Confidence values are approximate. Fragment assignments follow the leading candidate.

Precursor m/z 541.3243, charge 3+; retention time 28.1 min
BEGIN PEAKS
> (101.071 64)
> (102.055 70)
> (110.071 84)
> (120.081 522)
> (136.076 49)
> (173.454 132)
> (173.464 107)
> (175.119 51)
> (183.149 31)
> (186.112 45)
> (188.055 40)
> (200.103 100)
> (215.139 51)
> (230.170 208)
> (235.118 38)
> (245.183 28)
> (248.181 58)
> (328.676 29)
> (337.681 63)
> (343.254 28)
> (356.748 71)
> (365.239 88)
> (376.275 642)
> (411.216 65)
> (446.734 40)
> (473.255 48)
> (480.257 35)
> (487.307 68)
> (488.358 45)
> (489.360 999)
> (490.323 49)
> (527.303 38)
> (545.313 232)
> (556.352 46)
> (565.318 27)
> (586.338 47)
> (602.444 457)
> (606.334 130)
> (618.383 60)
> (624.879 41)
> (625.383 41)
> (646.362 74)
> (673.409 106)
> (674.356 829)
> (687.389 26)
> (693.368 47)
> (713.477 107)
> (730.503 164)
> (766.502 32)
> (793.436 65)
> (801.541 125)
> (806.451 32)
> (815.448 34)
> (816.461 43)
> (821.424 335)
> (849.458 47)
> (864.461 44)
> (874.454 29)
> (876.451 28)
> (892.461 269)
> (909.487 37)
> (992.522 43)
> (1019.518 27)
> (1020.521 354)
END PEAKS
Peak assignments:
y2+	489.360
b3+	674.356
y1+	376.275
immonium F	120.081
y3+	602.444
b6+	1020.521
b4+	821.424
b5+	892.461
b2+	545.313
intact tag	230.170
y4+	730.503
y5+	801.541
y4-NH3+	713.477
int. AQ	200.103
a3+	646.362
immonium E	102.055
b4++	411.216
immonium Q	101.071
b3++	337.681
a5+	864.461
a6+	992.522
b5++	446.734
b2-H2O+	527.303
b3-H2O++	328.676
b5-H2O+	874.454
y2++	245.183
Best match: [TMT6plex]-SK[Succinyl]EFAQIIK[TMT6plex]
ID confidence: fairly high
Lower-ranked matches: none found
Monoisotopic mass: 1620.9493 Da | Error: +1.1 ppm | Explained intensity: 74% | Bond coverage: 7 of 8 | Species: Homo sapiens | Observed mass: 1620.951 Da

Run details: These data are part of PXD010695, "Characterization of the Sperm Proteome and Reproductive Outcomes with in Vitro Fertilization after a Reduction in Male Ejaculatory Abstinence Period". The biological source of the sample is Homo sapiens. The sample: material: sperm from semen; clinical group: normal. The digestion used trypsin. Acquisition details: instrument Orbitrap Fusion, fragmentation HCD.